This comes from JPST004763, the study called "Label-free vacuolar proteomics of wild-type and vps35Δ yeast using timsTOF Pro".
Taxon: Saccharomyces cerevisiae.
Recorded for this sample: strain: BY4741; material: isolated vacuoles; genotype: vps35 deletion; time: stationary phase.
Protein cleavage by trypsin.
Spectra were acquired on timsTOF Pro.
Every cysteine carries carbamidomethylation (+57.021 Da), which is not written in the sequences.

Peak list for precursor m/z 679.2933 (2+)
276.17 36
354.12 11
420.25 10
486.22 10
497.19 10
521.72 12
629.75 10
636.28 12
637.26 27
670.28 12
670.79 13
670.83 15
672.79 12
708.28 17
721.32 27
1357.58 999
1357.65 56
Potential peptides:
- SRDYDAMGADTR, probability 0.90
Chemical formula: C53H84N18O22S | Calculated monoisotopic mass: 1356.5728 Da | Error: -0.6 ppm | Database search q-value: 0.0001 | Protein match: RuvB-like protein 2 (RVB2, Q12464) | Organism: Saccharomyces cerevisiae
Peak labels:
1357.58: prec
276.17: y2
721.32: y7
637.26: b5
708.28: b6
670.79: prec-NH3²⁺
670.28: prec-H2O²⁺